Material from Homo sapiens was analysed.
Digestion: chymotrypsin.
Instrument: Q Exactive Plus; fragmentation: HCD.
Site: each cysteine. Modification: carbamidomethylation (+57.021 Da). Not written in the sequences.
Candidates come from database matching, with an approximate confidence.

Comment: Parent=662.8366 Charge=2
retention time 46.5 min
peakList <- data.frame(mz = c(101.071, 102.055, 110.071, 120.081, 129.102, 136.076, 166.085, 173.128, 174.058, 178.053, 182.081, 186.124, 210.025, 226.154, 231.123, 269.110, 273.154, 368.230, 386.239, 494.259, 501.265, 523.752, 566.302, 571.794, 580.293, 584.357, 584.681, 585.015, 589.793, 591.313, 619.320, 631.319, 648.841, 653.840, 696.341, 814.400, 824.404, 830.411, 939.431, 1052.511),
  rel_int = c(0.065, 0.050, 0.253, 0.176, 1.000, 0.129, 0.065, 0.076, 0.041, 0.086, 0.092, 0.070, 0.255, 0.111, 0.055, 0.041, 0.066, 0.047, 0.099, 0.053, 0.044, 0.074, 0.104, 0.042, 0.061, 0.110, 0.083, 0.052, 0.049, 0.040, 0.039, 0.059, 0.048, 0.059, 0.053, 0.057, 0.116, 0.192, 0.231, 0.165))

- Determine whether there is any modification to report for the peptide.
  No, nothing to report.

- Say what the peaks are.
  166.085 y1+, 696.341 y5+, 824.404 y6+, 939.431 y7+, 1052.511 y8+, 619.320 y10++, 273.154 b3+, 386.239 b4+, 501.265 b5+, 523.752 b9++, 580.293 b10++, 368.230 b4-H2O+, 653.840 prec-H2O++, 101.071 imm. Q, 120.081 imm. F

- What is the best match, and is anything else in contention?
  SGKIDQCRTIF
How sure: 99%

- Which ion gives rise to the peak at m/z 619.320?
  Assignment for m/z 619.320: y10++, i.e. the last 10 residues (GKIDQCRTIF), charge 2+.